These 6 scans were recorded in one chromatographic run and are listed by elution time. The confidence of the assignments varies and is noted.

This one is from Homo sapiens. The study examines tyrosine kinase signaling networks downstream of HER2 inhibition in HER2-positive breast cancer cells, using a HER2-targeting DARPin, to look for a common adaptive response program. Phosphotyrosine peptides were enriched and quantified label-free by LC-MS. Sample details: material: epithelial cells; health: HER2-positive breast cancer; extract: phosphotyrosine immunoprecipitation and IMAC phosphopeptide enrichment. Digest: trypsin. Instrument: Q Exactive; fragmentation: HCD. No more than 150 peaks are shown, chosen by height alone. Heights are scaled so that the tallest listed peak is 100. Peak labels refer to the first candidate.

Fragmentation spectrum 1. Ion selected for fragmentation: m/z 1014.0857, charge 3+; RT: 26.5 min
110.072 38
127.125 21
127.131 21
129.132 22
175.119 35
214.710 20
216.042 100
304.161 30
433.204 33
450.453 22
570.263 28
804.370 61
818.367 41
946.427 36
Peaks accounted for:
175.119	y1 +R
304.161	y2 +E
433.204	y3 +E
570.263	y4 +H
804.370	y6 +PH
818.367	b5
946.427	b6 +Q
110.072	immonium H
216.042	immonium Y(ph)
127.125	tag reporter
127.131	tag reporter
129.132	tag reporter
Sequences that fit:
1. [TMT6plex]-NETEDQY[Phospho]ALM[Oxidation]EDEDDLPHHEER [90%]
Modifications: a TMT 6/10/11-plex tag on the N-terminus, phosphorylation on Y7 and oxidation on M10
Bonds covered: 7 of 21
Organism: Homo sapiens

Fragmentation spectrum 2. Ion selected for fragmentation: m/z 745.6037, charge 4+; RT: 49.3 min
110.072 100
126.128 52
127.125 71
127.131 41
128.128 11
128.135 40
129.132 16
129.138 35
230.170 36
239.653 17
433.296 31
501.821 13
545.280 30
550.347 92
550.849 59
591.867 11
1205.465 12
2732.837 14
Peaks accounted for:
433.296	y2 +GK[TMT6plex]
501.821	y5 2+ +PK[TMT6plex]D
550.347	y6 2+ +P
545.280	b3 +[TMT6plex]-AED
1205.465	b8
591.867	y7-H3PO4 2+
110.072	immonium H
230.170	intact tag
126.128	tag reporter
127.125	tag reporter
127.131	tag reporter
128.128	tag reporter
128.135	tag reporter
129.132	tag reporter
129.138	tag reporter
550.849	y6 2+ 13C
Sequences that fit:
1. [TMT6plex]-AEDMY[Phospho]SAQSHQAAT[Phospho]PPK[TMT6plex]DGK[TMT6plex] [80%]

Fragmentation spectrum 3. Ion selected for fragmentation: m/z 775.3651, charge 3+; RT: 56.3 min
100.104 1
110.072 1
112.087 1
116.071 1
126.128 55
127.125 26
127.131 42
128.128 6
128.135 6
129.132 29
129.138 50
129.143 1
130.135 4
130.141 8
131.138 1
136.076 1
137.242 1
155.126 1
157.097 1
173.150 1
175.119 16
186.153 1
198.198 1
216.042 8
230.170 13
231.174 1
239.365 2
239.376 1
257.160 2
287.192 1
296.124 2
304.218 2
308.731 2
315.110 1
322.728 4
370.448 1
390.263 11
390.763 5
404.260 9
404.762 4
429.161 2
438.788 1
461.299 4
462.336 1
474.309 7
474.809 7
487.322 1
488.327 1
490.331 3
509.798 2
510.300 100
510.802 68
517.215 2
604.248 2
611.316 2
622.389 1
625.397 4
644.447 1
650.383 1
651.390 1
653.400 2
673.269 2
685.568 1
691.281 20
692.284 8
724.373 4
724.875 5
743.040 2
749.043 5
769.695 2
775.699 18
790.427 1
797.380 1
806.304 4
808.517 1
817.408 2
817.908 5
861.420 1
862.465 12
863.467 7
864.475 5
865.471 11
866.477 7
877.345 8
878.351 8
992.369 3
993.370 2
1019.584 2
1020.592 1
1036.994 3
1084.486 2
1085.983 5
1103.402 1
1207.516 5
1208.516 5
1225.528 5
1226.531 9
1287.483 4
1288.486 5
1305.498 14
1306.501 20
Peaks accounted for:
175.119	y1 +R
517.215	y3 +Y[Phospho]V
604.248	y4 +S
691.281	y5 +S
806.304	y6 +D
877.345	y7 +A
992.369	y8 +D
1305.498	y11 +PSE
287.192	b1 +[TMT6plex]-G
644.447	b2 +K[TMT6plex]
322.728	b2 2+
404.260	b3 2+ +Y
1019.584	b5 +PD
510.300	b5 2+
724.373	b9 2+
817.408	b11 2+ +AD
257.160	y2-NH3
673.269	y5-H2O
1103.402	y9-H2O
1287.483	y11-H2O
769.695	prec-NH3 3+
429.161	internal-DPSE
112.087	immonium R-NH3
136.076	immonium Y
216.042	immonium Y(ph)
230.170	intact tag
126.128	tag reporter
127.125	tag reporter
127.131	tag reporter
128.128	tag reporter
128.135	tag reporter
129.132	tag reporter
129.138	tag reporter
129.143	tag reporter
130.135	tag reporter
130.141	tag reporter
131.138	tag reporter
231.174	intact tag 13C
404.762	b3 2+ 13C
510.802	b5 2+ 13C
692.284	y5 13C
724.875	b9 2+ 13C
878.351	y7 13C
993.370	y8 13C
1020.592	b5 13C
1288.486	y11-H2O 13C
1306.501	y11 13C
Sequences that fit:
1. [TMT6plex]-GK[TMT6plex]YPDPSEDADSSY[Phospho]VR [99%]
Modifications: a TMT 6/10/11-plex tag on the N-terminus, a TMT 6/10/11-plex tag on K2 and phosphorylation on Y14
Bonds covered: 11 of 15
Organism: Homo sapiens

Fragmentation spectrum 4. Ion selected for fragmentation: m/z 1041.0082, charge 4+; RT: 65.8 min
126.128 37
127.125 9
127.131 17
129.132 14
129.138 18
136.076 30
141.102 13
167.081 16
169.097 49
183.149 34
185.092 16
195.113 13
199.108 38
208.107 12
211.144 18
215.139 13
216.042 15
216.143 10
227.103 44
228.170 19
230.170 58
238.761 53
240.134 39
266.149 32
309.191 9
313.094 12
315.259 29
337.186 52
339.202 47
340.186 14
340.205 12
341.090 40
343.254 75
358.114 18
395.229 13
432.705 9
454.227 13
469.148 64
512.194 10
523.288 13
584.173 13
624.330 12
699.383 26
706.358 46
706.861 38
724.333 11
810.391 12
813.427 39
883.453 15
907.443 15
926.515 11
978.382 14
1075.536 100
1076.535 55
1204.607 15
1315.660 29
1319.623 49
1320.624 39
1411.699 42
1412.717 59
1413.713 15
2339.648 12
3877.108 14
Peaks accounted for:
810.391	y8
907.443	y9 +P
454.227	y9 2+
1075.536	y11 +PA
1411.699	y15
706.358	y15 2+
343.254	b1 +[TMT6plex]-L
699.383	b5
813.427	b6 +N
926.515	b7 +L
1204.607	b9 +YD
1319.623	b10 +D
315.259	a1
240.134	internal-PAA
266.149	internal-PPA
337.186	internal-PPAA
339.202	internal-PLQ
340.186	internal-PEI
395.229	internal-PSPL
469.148	internal-PY[Phospho]Q
523.288	internal-PSPLQ
584.173	internal-DPY[Phospho]Q
136.076	immonium Y
216.042	immonium Y(ph)
230.170	intact tag
126.128	tag reporter
127.125	tag reporter
127.131	tag reporter
129.132	tag reporter
129.138	tag reporter
340.205	internal-PLQ 13C
706.861	y15 2+ 13C
1076.535	y11 13C
1320.624	b10 13C
Sequences that fit:
1. [TMT6plex]-LPGSDNLYDDPY[Phospho]QPEITPSPLQPPAAPAPTSTTSSAR [70%]
2. [TMT6plex]-LPGSDNLYDDPYQPEITPS[Phospho]PLQPPAAPAPTSTTSSAR [10%]
3. [TMT6plex]-LPGSDNLYDDPYQPEIT[Phospho]PSPLQPPAAPAPTSTTSSAR [10%]
Same sequence; the site is what is uncertain.
Organism: Homo sapiens

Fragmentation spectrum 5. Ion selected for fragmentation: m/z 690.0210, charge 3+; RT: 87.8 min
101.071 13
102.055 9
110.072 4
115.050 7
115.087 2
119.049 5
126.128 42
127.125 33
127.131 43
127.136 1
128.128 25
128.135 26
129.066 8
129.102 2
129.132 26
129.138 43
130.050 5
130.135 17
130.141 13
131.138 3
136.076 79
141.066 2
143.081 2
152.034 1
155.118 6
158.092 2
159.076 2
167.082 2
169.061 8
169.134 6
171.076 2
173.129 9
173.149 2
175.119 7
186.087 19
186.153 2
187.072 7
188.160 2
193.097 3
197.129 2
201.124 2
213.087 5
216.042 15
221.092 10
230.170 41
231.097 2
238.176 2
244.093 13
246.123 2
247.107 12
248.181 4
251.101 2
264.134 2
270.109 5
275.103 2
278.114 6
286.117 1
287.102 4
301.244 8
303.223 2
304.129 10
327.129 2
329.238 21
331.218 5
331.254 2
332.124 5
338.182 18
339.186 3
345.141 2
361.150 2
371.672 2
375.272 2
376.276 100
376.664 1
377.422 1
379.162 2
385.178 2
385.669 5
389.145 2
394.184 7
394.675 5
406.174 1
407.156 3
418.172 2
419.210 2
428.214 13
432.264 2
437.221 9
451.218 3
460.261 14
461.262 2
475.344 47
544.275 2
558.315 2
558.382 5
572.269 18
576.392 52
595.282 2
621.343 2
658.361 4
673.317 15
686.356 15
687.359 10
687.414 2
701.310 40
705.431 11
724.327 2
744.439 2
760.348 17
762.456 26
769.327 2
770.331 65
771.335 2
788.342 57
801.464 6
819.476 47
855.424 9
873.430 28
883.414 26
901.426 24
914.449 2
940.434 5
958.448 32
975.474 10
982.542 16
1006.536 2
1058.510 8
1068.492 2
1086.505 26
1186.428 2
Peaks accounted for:
376.276	y1 +K[TMT6plex]
475.344	y2 +V
238.176	y2 2+
576.392	y3 +T
705.431	y4 +E
762.456	y5 +G
819.476	y6 +G
982.542	y7 +Y
329.238	b1 +[TMT6plex]-V
572.269	b2 +Y[Phospho]
701.310	b3 +E
788.342	b4 +S
901.426	b5 +I
958.448	b6 +G
1086.505	b7 +Q
558.382	y3-H2O
744.439	y5-H2O
801.464	y6-H2O
770.331	b4-H2O
883.414	b5-H2O
940.434	b6-H2O
1068.492	b7-H2O
301.244	a1
544.275	a2
673.317	a3
760.348	a4
873.430	a5
1058.510	a7
115.050	internal-GG
158.092	internal-GQ-CO
159.076	internal-GE-CO
169.061	internal-GE-H2O
173.129	internal-SI-CO
186.087	internal-GQ
187.072	internal-GE
193.097	internal-YG-CO
201.124	internal-SI
213.087	internal-ET-H2O
221.092	internal-YG
231.097	internal-ET
244.093	internal-GGE
278.114	internal-YGG
345.141	internal-GGET
406.174	internal-GQYG
407.156	internal-YGGE
101.071	immonium Q
102.055	immonium E
136.076	immonium Y
216.042	immonium Y(ph)
230.170	intact tag
126.128	tag reporter
127.125	tag reporter
127.131	tag reporter
127.136	tag reporter
128.128	tag reporter
128.135	tag reporter
129.132	tag reporter
129.138	tag reporter
130.135	tag reporter
130.141	tag reporter
131.138	tag reporter
771.335	b4-H2O 13C
Sequences that fit:
1. [TMT6plex]-VY[Phospho]ESIGQYGGETVK[TMT6plex] [99%]
Modifications: a TMT 6/10/11-plex tag on the N-terminus, phosphorylation on Y2 and a TMT 6/10/11-plex tag on K14
Bonds covered: 13 of 13
Organism: Homo sapiens

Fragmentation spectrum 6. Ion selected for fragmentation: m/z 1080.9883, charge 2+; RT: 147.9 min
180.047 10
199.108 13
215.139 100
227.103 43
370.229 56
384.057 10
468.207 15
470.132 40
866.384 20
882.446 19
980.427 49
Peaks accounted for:
215.139	y2 +PV
468.207	b2 +[TMT6plex]-GT[Phospho]
866.384	b6
980.427	b7 +N
370.229	b2-H3PO4
882.446	b7-H3PO4
199.108	internal-PT
227.103	internal-PE
470.132	internal-PEY[Phospho]
Sequences that fit:
1. [TMT6plex]-GT[Phospho]PTAENPEY[Phospho]LGLDVPV [90%]
Modifications: a TMT 6/10/11-plex tag on the N-terminus, phosphorylation on T2 and phosphorylation on Y10
Bonds covered: 4 of 16
Organism: Homo sapiens